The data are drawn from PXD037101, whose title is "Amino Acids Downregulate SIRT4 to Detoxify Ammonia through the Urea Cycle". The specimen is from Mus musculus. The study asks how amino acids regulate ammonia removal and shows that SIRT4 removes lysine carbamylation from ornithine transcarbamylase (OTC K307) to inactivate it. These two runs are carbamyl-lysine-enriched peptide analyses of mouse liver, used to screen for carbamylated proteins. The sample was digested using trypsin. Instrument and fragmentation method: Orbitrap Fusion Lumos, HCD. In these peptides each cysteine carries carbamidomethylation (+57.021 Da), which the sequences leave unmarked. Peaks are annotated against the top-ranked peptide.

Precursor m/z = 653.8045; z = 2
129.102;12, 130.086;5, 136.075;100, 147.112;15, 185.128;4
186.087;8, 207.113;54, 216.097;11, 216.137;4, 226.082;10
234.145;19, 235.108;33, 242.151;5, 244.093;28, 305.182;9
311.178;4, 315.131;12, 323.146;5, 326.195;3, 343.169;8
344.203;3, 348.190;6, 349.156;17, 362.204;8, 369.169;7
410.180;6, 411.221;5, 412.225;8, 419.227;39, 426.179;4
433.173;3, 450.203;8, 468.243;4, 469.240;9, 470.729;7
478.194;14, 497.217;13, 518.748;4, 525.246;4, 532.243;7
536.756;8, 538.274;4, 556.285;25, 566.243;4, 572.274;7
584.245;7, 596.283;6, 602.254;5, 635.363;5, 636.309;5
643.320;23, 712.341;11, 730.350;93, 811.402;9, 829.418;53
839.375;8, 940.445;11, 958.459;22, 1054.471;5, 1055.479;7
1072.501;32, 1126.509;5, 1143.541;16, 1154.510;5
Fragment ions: y1-H2O at 129.102; y1-NH3 at 130.086; imm(Y) at 136.075; y1 at 147.112; internal AN at 186.087; a2 at 207.113; internal GAS at 216.097; y2-H2O at 216.137; internal NE-H2O at 226.082; y2 at 234.145; b2 at 235.108; internal NE at 244.093; y3 at 305.182; internal ANE at 315.131; internal HGGA at 323.146; y4 at 362.204; y5 at 419.227; a4 at 450.203; y10-H2O++ at 470.729; b4 at 478.194; y11++ at 536.756; y6-H2O at 538.274; y6 at 556.285; y12++ at 572.274; y7 at 643.320; y8-H2O at 712.341; y8 at 730.350; y9-H2O at 811.402; y9 at 829.418; y10-H2O at 940.445; y10 at 958.459; y11-NH3 at 1055.479; y11 at 1072.501; y12-NH3 at 1126.509; y12 at 1143.541
Ranking: {"YANEVSSHGGASK": "99%"}
Error: -0.4 ppm
Intensity explained: 80%
Bonds covered: 12 of 12
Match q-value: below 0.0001
Protein's organism: Mus musculus
Precursor neutral mass: 1305.594 Da
Order not shown by the fragments: none